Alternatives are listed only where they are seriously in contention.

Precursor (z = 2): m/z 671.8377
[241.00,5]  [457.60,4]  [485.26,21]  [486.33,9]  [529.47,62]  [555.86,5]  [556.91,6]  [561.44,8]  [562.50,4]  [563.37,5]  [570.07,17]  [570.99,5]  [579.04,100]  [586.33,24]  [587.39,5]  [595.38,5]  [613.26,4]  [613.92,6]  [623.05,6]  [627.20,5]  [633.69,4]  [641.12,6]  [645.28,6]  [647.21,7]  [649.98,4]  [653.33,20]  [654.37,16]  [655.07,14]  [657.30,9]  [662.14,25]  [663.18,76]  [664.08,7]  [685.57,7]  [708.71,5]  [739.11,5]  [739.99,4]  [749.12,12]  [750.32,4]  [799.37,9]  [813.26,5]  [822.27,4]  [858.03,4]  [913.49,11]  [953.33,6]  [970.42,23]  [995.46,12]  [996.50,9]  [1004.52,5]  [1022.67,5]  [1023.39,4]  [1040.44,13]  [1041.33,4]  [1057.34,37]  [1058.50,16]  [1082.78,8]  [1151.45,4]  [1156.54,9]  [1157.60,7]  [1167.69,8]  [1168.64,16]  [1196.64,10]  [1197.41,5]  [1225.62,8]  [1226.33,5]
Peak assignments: 485.26 = y4, 586.33 = y5 +T, 799.37 = y7 +NV, 913.49 = y8 +N, 970.42 = y9 +G, 1057.34 = y10 +S, 529.47 = y10^2+, 1156.54 = y11 +V, 579.04 = y11^2+, 995.46 = b10, 1196.64 = b12 +SN, 953.33 = y9-NH3, 1040.44 = y10-NH3, 663.18 = p-H2O^2+, 486.33 = y4 iso1, 587.39 = y5 iso1, 996.50 = b10 iso1, 1041.33 = y10-NH3 iso1, 1058.50 = y10 iso1, 1157.60 = y11 iso1
Candidate peptides:
1. SVVSGNNVTHSNK (secure)
Calculated mass: 1341.6637 Da; Share of listed intensity explained: 59%; Bond coverage: 9 of 12; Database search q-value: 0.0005; Protein: Large ribosomal subunit protein bL28 (rpmB, A0A4P9C6C1); Residues the ladder does not order: S1-V2, N7-V8, S11-N12

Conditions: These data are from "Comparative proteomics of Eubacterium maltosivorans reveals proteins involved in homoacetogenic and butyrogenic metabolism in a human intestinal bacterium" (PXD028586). Sample from Eubacterium maltosivorans. Sample conditions: material: cells; time: late exponential phase. Cleavage enzyme: trypsin. The peptide ions were fragmented by CID; the mass spectrometer was LTQ Orbitrap. The fragment scans are low resolution (about ±0.5 m/z).